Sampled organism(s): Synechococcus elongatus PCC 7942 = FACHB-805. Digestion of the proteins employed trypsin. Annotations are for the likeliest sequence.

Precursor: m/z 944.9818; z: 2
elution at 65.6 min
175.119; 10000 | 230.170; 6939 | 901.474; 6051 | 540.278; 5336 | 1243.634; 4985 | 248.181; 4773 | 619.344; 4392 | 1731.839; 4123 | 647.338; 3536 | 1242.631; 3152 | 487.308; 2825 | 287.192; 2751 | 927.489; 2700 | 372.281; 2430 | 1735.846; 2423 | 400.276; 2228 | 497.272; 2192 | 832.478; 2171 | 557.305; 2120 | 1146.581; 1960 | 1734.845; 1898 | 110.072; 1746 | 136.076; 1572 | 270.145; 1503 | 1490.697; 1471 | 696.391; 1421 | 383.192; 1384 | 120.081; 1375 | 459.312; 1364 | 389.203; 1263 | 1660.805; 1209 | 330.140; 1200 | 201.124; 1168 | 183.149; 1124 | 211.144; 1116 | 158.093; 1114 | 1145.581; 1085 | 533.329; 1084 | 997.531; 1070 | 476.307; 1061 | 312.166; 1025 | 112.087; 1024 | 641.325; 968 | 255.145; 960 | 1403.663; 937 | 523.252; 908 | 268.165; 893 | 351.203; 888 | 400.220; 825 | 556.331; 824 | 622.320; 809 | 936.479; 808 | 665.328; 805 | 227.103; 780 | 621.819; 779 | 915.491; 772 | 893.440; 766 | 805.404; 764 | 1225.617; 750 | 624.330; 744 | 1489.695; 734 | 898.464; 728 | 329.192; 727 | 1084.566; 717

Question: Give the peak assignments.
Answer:
112.09 imm R-NH3
120.08 imm F
158.09 y1-NH3
175.12 y1
230.17 whole tag
255.15 y2-NH3
287.19 b1
312.17 y3-NH3
329.19 y3
351.20 int. PPGV
372.28 a2
400.28 b2
459.31 a3
487.31 b3
619.34 a4
621.82 y12²⁺
622.32 y12²⁺+i
647.34 b4
805.40 y7
898.46 b7
936.48 prec-NH3²⁺
997.53 b8
1084.57 b9
1145.58 y11
1242.63 y12
1489.70 y14

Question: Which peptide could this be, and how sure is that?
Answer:
1) [TMT6plex]-GLSC[Carbamidomethyl]PPGVSPFTMGPR (99%)